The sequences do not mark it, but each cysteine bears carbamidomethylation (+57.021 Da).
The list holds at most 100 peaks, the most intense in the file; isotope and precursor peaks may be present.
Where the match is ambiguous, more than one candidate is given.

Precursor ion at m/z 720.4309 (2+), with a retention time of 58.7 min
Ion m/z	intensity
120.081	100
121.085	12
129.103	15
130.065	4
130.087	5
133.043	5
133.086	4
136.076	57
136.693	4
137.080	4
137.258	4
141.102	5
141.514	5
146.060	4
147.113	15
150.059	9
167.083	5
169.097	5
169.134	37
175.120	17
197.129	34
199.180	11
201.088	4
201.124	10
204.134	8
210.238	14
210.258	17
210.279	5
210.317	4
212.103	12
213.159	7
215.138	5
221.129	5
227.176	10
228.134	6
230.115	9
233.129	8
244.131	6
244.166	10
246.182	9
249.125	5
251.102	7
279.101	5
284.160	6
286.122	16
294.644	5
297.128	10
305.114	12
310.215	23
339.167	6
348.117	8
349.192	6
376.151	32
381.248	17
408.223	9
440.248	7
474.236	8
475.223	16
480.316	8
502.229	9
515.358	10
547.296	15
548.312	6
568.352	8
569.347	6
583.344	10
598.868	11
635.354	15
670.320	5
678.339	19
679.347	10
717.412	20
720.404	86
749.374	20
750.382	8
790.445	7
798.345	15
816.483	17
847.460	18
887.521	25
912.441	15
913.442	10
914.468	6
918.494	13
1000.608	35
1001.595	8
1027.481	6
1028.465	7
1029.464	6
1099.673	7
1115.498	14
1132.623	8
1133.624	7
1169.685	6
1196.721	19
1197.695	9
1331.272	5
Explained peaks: [(147.113, "y1 +K"), (204.134, "y2 +G"), (717.412, "y7"), (816.483, "y8 +V"), (887.521, "y9 +A"), (1000.608, "y10 +L"), (1099.673, "y11 +V"), (1196.721, "y12 +P"), (598.868, "y12^2"), (244.131, "b3 +SGV"), (440.248, "b5 +PV"), (129.103, "y1-H2O"), (130.087, "y1-NH3")]
Candidates, best first:
1. SGVPVLAVSLALEGK	99%
PTMs: none; Precursor mass error: +5.4 ppm; Backbone bonds with an ion: 8 of 14; Source protein: Programmed cell death protein 4 (PDCD4, Q53EL6); Location: 198-212; Taxon: Homo sapiens; Measured neutral mass: 1438.847 Da; Order not fixed by the main ion series: S1-V3, S9-E13

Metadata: The material is from Homo sapiens. Protein digestion was performed with trypsin. Instrument = LTQ Orbitrap; fragmentation = HCD.